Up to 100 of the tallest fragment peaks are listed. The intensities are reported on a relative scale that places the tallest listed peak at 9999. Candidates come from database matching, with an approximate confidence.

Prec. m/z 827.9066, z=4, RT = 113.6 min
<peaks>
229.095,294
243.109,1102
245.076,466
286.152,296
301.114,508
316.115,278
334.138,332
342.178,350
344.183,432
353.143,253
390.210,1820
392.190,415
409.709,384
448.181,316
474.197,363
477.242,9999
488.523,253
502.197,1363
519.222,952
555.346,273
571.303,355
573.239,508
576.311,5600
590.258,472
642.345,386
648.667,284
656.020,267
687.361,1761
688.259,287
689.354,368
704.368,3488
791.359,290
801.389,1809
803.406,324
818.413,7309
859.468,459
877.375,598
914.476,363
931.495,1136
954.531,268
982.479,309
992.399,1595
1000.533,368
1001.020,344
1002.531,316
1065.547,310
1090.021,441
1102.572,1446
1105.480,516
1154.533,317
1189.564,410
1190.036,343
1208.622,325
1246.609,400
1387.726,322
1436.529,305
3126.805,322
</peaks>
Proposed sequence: FADNAADTADIGFDAQLKVVDEAINQVSSQR (confidence 0.99)
Modified residues: none; Theoretical neutral mass: 3307.5957 Da; Precursor mass error: +0.5 ppm; Intensity explained: 82%; Backbone bonds with an ion: 17 of 30; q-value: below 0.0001; Taxon: Bacillus subtilis; Observed mass: 3307.597 Da
Explained peaks:
243.109 int. NQ
245.076 int. DE
286.152 y2-NH3
301.114 int. ADN
316.115 int. DEA
334.138 b3
342.178 int. NQV
390.210 y3
409.709 y7++
448.181 b4
477.242 y4
502.197 b5-NH3
519.222 b5
573.239 b6-NH3
576.311 y5
590.258 b6
688.259 b7-NH3
704.368 y6
801.389 y7-NH3
818.413 y7
877.375 b9
914.476 y8-NH3
931.495 y8
982.479 b19++
992.399 b10
1000.533 y18++
1002.531 y9
1065.547 y19-NH3++
1102.572 y20++
1105.480 b11
1189.564 b23++
1246.609 y11

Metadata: The study's record names Escherichia coli and Bacillus subtilis subsp. subtilis 6051-HGW. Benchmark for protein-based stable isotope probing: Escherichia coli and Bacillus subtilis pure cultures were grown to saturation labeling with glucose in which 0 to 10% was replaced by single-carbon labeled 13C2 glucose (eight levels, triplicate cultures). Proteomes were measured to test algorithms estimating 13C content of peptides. Sample conditions: strain: ATCC 6051; material: cells; medium: Bacillus minimal medium with glucose; treatment: glucose-2-13C labeling; dose: 0% 13C2 glucose (natural abundance). Peptides were produced with trypsin as the protease. Note that the data were acquired on Q Exactive Plus with HCD fragmentation.